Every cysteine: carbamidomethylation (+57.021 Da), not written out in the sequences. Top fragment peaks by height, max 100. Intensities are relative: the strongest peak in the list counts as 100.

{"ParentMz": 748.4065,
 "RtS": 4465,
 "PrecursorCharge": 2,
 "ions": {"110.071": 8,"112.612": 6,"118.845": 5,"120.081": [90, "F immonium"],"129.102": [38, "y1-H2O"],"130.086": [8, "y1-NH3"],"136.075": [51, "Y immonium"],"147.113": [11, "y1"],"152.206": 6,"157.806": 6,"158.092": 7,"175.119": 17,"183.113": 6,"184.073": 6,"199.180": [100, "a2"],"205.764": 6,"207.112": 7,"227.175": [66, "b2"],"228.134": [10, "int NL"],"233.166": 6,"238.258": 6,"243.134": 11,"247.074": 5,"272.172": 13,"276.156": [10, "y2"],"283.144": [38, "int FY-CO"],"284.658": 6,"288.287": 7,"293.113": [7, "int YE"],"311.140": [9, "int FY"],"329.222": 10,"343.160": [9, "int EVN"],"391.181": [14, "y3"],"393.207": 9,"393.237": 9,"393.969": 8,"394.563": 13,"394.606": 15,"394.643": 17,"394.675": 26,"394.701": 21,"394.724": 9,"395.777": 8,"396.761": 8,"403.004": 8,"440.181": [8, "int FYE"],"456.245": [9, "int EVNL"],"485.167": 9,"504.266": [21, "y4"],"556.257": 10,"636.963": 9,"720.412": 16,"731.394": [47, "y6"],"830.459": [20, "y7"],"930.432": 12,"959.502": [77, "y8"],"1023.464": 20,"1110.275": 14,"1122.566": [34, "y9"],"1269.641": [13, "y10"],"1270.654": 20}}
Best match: LLFYEVNLLDEK
Assignment confidence: 99%
Modifications: none
Calculated mass: 1494.7970 Da
Precursor error: +1.0 ppm
Explained intensity: 63%
Cleavages seen: 9 of 11
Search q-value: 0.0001
Protein: UDP-glucose 4-epimerase (G4VEM1)
Residues: 58-69
Species: Schistosoma mansoni
Precursor neutral mass: 1494.798 Da
Residues whose order the peaks leave open: N7-L8

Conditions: Sample organism: Schistosoma mansoni. Sample conditions: material: esophageal fragment of adult worm; time: adult, 45 days after mouse infection. Proteins were digested with trypsin. Acquired on Q Exactive HF.